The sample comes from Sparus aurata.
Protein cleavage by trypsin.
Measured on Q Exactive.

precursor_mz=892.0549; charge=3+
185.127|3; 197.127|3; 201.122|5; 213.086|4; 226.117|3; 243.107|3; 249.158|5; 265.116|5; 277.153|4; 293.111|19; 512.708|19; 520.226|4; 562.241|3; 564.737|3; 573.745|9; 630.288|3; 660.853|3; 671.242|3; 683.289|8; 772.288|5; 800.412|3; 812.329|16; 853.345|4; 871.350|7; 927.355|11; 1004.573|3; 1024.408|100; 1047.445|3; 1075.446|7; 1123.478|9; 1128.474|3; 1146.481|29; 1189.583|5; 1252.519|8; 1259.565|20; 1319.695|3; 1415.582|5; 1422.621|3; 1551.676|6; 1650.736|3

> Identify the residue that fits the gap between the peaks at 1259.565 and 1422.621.
The two peaks differ by 163.056; this matches tyrosine (Y), residue mass 163.063.

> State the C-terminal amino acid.
It is arginine (R).

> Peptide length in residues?
23 residues in total.

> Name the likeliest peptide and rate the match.
TGEDMHTVGFAIYEVPDEYC(+57.02)GQR
Assignment confidence: 99%

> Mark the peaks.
{"int. AI": 185.13, "int. VP": 197.13, "int. TV": 201.12, "int. PD": 213.09, "int. IY-CO": 249.16, "int. YE-CO": 265.12, "int. IY": 277.15, "int. YE": 293.11, "y(8)++": 512.71, "y(4)": 520.23, "y(9)++": 562.24, "b(11)-H2O++": 564.74, "b(11)++": 573.75, "b(12)++": 630.29, "b(6)": 671.24, "y(5)": 683.29, "b(7)": 772.29, "y(6)": 812.33, "b(8)-H2O": 853.35, "b(8)": 871.35, "y(7)": 927.36, "y(8)": 1024.41, "a(10)": 1047.45, "b(10)": 1075.45, "y(9)": 1123.48, "b(11)-H2O": 1128.47, "b(11)": 1146.48, "y(10)": 1252.52, "b(12)": 1259.57, "y(11)": 1415.58, "b(13)": 1422.62, "b(14)": 1551.68, "b(15)": 1650.74}

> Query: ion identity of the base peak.
The peak at m/z 1024.408 is assigned to y(8), which represents the last 8 residues (PDEYCGQR), charge 1+.

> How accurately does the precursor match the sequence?
Against the calculated m/z of 892.0565, the error is -1.7 ppm.